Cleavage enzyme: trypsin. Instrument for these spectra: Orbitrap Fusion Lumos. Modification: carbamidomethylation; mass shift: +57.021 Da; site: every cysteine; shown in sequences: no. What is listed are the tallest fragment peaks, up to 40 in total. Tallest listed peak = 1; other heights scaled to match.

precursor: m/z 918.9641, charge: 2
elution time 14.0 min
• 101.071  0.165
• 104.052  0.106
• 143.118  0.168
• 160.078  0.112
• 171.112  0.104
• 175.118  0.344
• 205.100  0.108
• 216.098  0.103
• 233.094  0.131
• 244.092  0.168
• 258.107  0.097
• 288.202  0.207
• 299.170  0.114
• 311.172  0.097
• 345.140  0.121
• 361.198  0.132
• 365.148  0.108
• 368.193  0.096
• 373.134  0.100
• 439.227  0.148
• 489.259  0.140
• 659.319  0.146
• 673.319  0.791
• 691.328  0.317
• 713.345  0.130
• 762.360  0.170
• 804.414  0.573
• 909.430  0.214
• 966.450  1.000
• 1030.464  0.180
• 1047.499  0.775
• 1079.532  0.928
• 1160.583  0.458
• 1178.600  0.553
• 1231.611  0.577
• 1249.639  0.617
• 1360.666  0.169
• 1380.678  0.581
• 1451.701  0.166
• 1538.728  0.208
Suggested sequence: AVQSAMAVIGFSEEEIR 0.99
PTMs: none
Error: +2.7 ppm
Intensity explained: 54%
Cleavages seen: 11 of 16
Measured neutral mass: 1835.914 Da
Order not fixed by the main ion series: A1-V2, S4-A5, S12-E15
Peak identities: 101.07 Q immonium, 104.05 M immonium, 143.12 a2, 171.11 b2, 175.12 y1, 216.10 internal QS, 288.20 y2, 299.17 b3, 368.19 b4-H2O, 439.23 b5-H2O, 659.32 b7, 762.36 y6, 909.43 y7, 966.45 y8, 1079.53 y9, 1160.58 y10-H2O, 1178.60 y10, 1249.64 y11, 1380.68 y12